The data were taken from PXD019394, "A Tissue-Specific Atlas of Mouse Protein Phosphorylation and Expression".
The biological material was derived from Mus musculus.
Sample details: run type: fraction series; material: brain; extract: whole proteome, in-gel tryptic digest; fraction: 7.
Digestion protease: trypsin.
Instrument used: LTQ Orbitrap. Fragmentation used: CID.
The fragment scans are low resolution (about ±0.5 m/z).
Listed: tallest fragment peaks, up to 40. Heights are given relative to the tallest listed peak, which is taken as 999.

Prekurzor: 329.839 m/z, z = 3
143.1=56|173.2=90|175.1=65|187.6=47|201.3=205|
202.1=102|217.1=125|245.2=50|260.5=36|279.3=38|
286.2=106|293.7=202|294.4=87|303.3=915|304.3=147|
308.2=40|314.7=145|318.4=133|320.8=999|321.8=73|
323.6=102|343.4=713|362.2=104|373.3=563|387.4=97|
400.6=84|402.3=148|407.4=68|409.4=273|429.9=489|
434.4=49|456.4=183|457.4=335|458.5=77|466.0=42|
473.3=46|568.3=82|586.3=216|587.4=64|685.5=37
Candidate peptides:
1. AGD(cam)REVQR	0.55
2. AGDRE(cam)VQR	0.35
3. GLHYDVQR	0.05
Protein match: 26S proteasome regulatory subunit 6A (Psmc3, O88685)
Position in protein: 304-311
Measured neutral mass: 986.495 Da
Peak annotations, taking the likeliest candidate: 175.1 = y1 | 286.2 = y2-NH3 | 293.7 = b5 2+ | 303.3 = y2 | 343.4 = b6 2+ | 402.3 = y3 | 407.4 = b7 2+ | 457.4 = b4 | 458.5 = b4 13C | 568.3 = b5-H2O | 586.3 = b5 | 587.4 = b5 13C | 685.5 = b6